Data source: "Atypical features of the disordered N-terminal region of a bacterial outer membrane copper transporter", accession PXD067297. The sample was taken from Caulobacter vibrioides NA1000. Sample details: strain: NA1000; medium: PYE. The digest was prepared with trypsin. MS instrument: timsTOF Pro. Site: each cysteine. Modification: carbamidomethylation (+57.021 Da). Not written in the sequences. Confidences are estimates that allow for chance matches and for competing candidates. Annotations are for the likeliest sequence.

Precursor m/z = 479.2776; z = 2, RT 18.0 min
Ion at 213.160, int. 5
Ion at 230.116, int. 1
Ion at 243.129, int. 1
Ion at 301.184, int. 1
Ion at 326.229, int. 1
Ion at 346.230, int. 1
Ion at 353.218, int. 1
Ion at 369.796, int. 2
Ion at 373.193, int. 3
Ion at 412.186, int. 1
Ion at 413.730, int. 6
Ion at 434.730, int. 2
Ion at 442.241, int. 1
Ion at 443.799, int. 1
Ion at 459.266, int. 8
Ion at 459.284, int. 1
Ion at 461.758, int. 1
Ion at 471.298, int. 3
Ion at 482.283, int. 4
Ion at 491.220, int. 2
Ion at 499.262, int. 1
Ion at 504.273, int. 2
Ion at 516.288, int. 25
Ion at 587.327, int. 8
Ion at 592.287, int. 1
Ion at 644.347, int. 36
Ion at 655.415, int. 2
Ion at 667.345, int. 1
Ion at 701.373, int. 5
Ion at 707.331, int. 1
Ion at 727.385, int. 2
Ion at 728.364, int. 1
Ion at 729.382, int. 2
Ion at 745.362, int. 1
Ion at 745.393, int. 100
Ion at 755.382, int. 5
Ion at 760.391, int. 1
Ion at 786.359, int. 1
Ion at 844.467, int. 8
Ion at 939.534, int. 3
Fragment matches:
745.393 y9
644.347 y8
516.288 y6
587.327 y7
459.266 y5
844.467 y10
413.730 y10-18^2+
213.160 b2
727.385 y9-18
499.262 y6-17
442.241 y5-17
728.364 y9-17
353.218 b4-18
Candidate: IVTGAGGGLGR [confident]
Modifications: none
Formula: C40H72N14O13
Theoretical neutral mass: 956.5403 Da
Intensity explained: 80%
Bond coverage: 6 of 10
Source protein: Short-chain alcohol dehydrogenase (CCNA_02178, A0A0H3C9R0)
Protein positions: 12-22
Species: Caulobacter vibrioides
Cleavage: one end was not made by the enzyme
Order not shown by the fragments: G7-R11